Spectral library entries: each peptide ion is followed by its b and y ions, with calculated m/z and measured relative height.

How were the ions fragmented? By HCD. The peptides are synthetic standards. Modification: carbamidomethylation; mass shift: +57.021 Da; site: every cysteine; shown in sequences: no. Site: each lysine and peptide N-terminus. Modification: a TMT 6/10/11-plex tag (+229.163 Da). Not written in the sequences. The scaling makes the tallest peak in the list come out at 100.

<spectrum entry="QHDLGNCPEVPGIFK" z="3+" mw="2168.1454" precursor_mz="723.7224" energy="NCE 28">
<Mz>790.502 640.798 527.750 395.755 690.332 523.344 376.276 693.450 447.735 1054.494 894.463 610.315 636.428 1379.657 445.289 576.277 889.571 1115.666 495.288 558.337 780.420 358.229 390.714 1280.589 305.661 362.203 638.352 767.370</Mz>
<i>100.0 87.0 43.0 42.0 31.0 23.0 12.0 12.0 10.0 9.0 8.0 7.0 5.0 5.0 4.0 4.0 4.0 4.0 3.0 3.0 3.0 2.0 2.0 2.0 1.0 1.0 1.0 1.0</i>
<annotation>"y5" "b9^2" "b7^2" "y5^2" "b10^2" "y2" "y1" "y4" "b6^2" "b7" "b6" "b3" "y3" "b10" "y6^2" "b8^2" "y6" "y8" "b2" "y8^2" "b5" "b1" "b5^2" "b9" "b3^2" "b4^2" "y9^2" "b12^2"</annotation>
</spectrum>

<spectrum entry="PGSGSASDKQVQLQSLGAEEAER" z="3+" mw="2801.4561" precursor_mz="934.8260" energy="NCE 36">
<Mz>888.426 958.026 800.938 175.119 687.375 736.909 1314.679 857.480 921.510 961.458 1089.517 1202.601 1330.660 375.199 504.241 761.342 965.026 874.427 623.346 1214.640 1429.728 384.244 471.276 615.330 633.284 704.321 1050.078 1059.055 1085.597 1150.118 1238.627 1557.787 528.298 686.367 773.399 1021.568 1166.601 1210.117 1250.158</Mz>
<i>100.0 100.0 87.5 75.0 62.5 56.2 56.2 43.8 43.8 43.8 43.8 43.8 43.8 37.5 37.5 37.5 31.2 25.0 18.8 18.8 18.8 12.5 12.5 12.5 12.5 12.5 12.5 12.5 12.5 12.5 12.5 12.5 6.2 6.2 6.2 6.2 6.2 6.2 6.2</i>
<annotation>"b8" "y15^2" "b12^2" "y1" "b10^2" "b11^2" "b22^2" "b13^2" "b14^2" "y9" "y10" "y11" "y12" "y3" "y4" "y7" "b15^2" "y8" "b9^2" "b20^2" "y13" "b2" "b3" "b5" "y5" "y6" "b17^2" "y17^2" "b18^2" "b19^2" "y22^2" "y14" "b4" "b6" "b7" "b16^2" "y20^2" "y21^2" "b21^2"</annotation>
</spectrum>

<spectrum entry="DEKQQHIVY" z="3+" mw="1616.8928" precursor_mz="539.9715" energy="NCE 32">
<Mz>544.311 612.841 480.282 416.252 394.234 669.383 182.081 281.150 345.197 1087.615</Mz>
<i>100.0 68.0 18.0 8.0 6.0 4.0 3.0 3.0 1.0 1.0</i>
<annotation>"b5^2" "b6^2" "b4^2" "b3^2" "y3" "b7^2" "y1" "y2" "b1" "b5"</annotation>
</spectrum>

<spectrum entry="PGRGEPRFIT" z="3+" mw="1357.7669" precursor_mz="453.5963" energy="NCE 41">
<Mz>363.708 633.372 412.235 120.066 270.676 819.436 823.462 299.187 726.410 762.414 490.285 563.820 597.367</Mz>
<i>100.0 75.4 33.8 26.1 21.5 18.5 16.9 9.2 7.7 7.7 6.2 4.6 4.6</i>
<annotation>"b5^2" "y5" "b6^2" "y1" "b3^2" "y7" "b6" "b4^2" "b5" "y6" "b7^2" "b8^2" "b4"</annotation>
</spectrum>

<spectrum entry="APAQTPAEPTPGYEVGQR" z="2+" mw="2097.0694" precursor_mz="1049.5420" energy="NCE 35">
<Mz>1400.680 1103.548 301.207 1797.877 597.356 698.403 905.448 995.536 459.267 1501.728 469.297 175.119 1193.636 1232.591 1303.628 866.493 360.199 398.260 899.442 1700.824 1629.787 588.310 751.373 808.395 1006.495 1639.817 1923.965 303.178 700.844 1092.589 1738.885</Mz>
<i>100.0 93.0 83.0 50.0 39.0 37.0 30.0 29.0 20.0 20.0 17.0 12.0 10.0 9.0 8.0 7.0 6.0 6.0 6.0 6.0 5.0 4.0 4.0 3.0 3.0 3.0 3.0 2.0 2.0 1.0 1.0</i>
<annotation>"y13" "y10" "b1" "y17" "b4" "b5" "y8" "b8" "y4" "y14" "b3" "y1" "b10" "y11" "y12" "b7" "y3" "b2" "y17^2" "y16" "y15" "y5" "y6" "y7" "y9" "b14" "b17" "y2" "y13^2" "b9" "b15"</annotation>
</spectrum>

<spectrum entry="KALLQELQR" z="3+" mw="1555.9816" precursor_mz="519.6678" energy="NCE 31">
<Mz>571.371 386.278 175.119 442.820 506.850 627.913 691.942 294.218 329.736 416.262 673.363 786.447 970.568</Mz>
<i>100.0 50.0 40.0 40.0 40.0 40.0 30.0 20.0 20.0 20.0 20.0 20.0 10.0</i>
<annotation>"b6^2" "b3^2" "y1" "b4^2" "b5^2" "b7^2" "b8^2" "b1^2" "b2^2" "y3" "y5" "y6" "y8"</annotation>
</spectrum>